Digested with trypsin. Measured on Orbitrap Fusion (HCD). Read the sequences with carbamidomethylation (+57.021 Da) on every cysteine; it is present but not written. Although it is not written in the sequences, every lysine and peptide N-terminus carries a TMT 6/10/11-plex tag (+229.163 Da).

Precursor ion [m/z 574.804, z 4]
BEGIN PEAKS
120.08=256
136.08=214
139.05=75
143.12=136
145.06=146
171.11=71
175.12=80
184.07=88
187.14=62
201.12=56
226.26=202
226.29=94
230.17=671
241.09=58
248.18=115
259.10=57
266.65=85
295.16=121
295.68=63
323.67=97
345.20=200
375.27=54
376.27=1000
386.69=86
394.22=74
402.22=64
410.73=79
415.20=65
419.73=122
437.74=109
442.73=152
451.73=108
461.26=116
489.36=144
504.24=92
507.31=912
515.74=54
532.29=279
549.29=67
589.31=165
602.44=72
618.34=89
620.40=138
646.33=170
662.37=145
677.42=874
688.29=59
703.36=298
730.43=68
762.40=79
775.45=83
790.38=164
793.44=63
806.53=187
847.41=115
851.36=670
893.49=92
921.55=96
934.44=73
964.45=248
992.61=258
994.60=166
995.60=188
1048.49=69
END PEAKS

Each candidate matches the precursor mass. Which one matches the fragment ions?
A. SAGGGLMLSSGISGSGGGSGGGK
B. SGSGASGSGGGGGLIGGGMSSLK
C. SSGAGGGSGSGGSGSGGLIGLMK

C = SSGAGGGSGSGGSGSGGLIGLMK.

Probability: 99%
Interpreted peaks: 376.27 y1 | 507.31 y2 | 620.40 y3 | 677.42 y4 | 461.26 b3 | 532.29 b4 | 589.31 b5 | 646.33 b6 | 703.36 b7 | 790.38 b8 | 847.41 b9 | 934.44 b10 | 1048.49 b12 | 618.34 a6 | 259.10 int(GGGS) | 230.17 cleaved tag